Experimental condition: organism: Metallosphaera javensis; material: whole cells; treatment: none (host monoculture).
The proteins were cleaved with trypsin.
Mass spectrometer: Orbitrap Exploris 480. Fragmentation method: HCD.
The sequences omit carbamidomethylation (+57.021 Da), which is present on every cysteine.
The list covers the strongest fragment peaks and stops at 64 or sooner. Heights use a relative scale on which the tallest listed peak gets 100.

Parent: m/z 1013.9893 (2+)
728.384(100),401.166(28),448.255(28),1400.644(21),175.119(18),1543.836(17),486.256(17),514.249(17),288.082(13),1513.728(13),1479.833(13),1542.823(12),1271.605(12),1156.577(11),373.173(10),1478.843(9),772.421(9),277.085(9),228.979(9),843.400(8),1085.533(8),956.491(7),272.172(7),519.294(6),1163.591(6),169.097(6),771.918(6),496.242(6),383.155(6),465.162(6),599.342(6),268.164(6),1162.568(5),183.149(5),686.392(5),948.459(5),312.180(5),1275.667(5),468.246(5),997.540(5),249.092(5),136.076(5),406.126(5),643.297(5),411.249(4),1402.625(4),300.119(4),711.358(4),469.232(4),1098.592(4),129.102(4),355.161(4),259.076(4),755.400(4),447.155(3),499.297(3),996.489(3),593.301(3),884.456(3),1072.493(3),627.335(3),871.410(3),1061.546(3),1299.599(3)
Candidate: LN[Deamidated]GDIIEDAEIDPGYVHR - 95%
Error: -0.1 ppm
Matched intensity: 57%
Bonds covered: 12 of 17
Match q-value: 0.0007
Measured neutral mass: 2025.964 Da
Residues whose order the peaks leave open: L1-D4, P13-Y15
Ion assignments: y1 175.119, y2 312.180, y3 411.249, y6 728.384, y7 843.400, y8 956.491, y9 1085.533, y10 1156.577, y11 1271.605, y12 1400.644, y13 1513.728, b4 401.166, b5 514.249, b6 627.335, b8 871.410, b12 1299.599, y6-NH3 711.358, y17-H2O++ 948.459, b4-H2O 383.155, b5-H2O 496.242, a4 373.173, a5 486.256, a6 599.342, internal N[Deamidated]GD 288.082, imm. Y 136.076